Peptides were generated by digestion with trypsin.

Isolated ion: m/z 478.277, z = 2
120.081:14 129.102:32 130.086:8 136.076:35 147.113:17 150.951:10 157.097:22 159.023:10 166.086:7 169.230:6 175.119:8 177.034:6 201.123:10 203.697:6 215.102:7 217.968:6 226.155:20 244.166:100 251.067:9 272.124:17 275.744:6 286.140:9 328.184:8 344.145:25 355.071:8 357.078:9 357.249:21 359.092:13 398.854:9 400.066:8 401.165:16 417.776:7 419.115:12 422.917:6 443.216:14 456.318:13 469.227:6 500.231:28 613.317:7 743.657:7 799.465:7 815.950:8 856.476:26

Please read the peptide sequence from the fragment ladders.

The precursor ion at m/z 478.277 carries charge 2+, so its neutral mass is 954.539 Da.

y-ion ladder, read starting at the C-terminus, from H2O plus a proton (19.018):
y1 147.113: +128.095 = K
y2 244.166: +97.053 = P
y3 357.249: +113.083 = L/I
y4 456.318: +99.069 = V
y(n) 856.476: +400.158 = an open gap
Between the last y ion and the whole peptide (MH+): 99.07 = V

The b-ion series, read from the N-terminus, with a start of 1.007 (one proton):
b(n) 157.097: +156.090 = possibly R, or G + V
b(n) 272.124: +115.027 = D
b(n) 500.231: +228.107 = possibly D + L/I, or E + V, or M + P

The complement of y 856.476 lies 57.02 from b 157.097: G

These singly charged ions give only part of the sequence: VGD<228.107>VLPK. Mass does not tell L from I, so L stands for either.

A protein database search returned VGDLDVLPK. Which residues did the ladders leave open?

228.107 = LD (calculated 228.111)
Calculated mass 954.539 Da; observed 954.539 Da.

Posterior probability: 0.99
Peaks accounted for:
- 147.113: y1
- 244.166: y2
- 357.249: y3
- 456.318: y4
- 856.476: y8
- 157.097: b2
- 272.124: b3
- 500.231: b5
- 130.086: y1-NH3
- 226.155: y2-H2O
- 129.102: a2
- 215.102: internal DV
- 286.140: internal GDL
- 328.184: internal LDV
- 344.145: internal DLD
- 401.165: internal GDLD
- 443.216: internal DLDV